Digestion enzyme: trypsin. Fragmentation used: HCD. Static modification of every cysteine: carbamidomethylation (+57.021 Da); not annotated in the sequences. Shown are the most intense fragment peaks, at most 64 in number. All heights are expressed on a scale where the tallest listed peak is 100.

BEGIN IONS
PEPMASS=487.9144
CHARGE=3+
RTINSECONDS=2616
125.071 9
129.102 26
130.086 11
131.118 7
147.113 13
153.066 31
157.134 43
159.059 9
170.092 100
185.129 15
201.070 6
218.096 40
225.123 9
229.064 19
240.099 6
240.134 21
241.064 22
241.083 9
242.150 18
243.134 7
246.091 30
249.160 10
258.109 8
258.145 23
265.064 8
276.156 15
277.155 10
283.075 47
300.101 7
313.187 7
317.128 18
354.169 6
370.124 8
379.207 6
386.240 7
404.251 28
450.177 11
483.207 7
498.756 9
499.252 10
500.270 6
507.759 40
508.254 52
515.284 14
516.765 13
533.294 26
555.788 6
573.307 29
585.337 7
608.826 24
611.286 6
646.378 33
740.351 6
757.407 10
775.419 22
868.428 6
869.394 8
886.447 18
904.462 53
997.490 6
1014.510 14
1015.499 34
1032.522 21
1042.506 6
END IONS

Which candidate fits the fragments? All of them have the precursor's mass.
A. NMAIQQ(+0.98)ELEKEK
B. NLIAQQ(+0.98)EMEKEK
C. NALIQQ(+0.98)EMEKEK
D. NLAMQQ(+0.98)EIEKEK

Pick A, NMAIQQ(+0.98)ELEKEK. The b and y ion matches total 13 for A, 4 for B, 4 for C and 9 for D.

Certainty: 98%
Labelled peaks:
mz,ion
129.102,y1-H2O
130.086,y1-NH3
147.113,y1
157.134,int AI-CO
185.129,int AI
218.096,a2
225.123,int EL-H2O
229.064,b2-NH3
242.150,int IQ
243.134,int EL
246.091,b2
258.109,int QQ(+0.98)
258.145,y2-H2O
276.156,y2
300.101,b3-NH3
313.187,int AIQ
317.128,b3
379.207,y6-H2O++
386.240,y3-H2O
404.251,y3
500.270,int ELEK
507.759,y8-H2O++
508.254,y8-NH3++
515.284,y4-H2O
516.765,y8++
533.294,y4
573.307,y9++
608.826,y10++
646.378,y5
757.407,y6-H2O
775.419,y6
886.447,y7-H2O
904.462,y7
1014.510,y8-H2O
1015.499,y8-NH3
1032.522,y8